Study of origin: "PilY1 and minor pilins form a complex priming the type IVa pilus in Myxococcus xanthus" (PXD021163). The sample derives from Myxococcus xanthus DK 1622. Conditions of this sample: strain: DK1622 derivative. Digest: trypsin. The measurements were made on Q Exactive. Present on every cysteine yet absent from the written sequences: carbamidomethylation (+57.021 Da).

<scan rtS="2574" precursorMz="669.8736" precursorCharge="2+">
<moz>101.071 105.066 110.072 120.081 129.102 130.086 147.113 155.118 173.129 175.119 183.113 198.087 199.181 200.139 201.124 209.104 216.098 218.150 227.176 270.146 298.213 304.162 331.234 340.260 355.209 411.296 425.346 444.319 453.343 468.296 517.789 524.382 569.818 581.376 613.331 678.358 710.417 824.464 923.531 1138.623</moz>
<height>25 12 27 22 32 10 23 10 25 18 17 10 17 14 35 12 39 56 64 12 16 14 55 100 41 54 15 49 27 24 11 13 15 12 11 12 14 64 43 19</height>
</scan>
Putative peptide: LSSQVNEILHAK
Probability: 0.99
Modified residues: none | Formula: C58H99N17O19 | Monoisotopic mass: 1337.7303 Da | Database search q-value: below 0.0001
Matched peaks: internal IL (227.176); y7 (824.464); y2 (218.150); y8 (923.531); y3 (355.209); internal SQ (216.098); b2 (201.124); y1-H2O (129.102); immonium H (110.072); a2 (173.129); immonium Q (101.071); y4 (468.296); y1 (147.113); y10 (1138.623); internal IL-CO (199.181); b2-H2O (183.113); y10²⁺ (569.818); y2-H2O (200.139); y6 (710.417); internal HA (209.104); y5 (581.376); b3-H2O (270.146); y9-NH3²⁺ (517.789); y11²⁺ (613.331); y1-NH3 (130.086); internal SQ-H2O (198.087)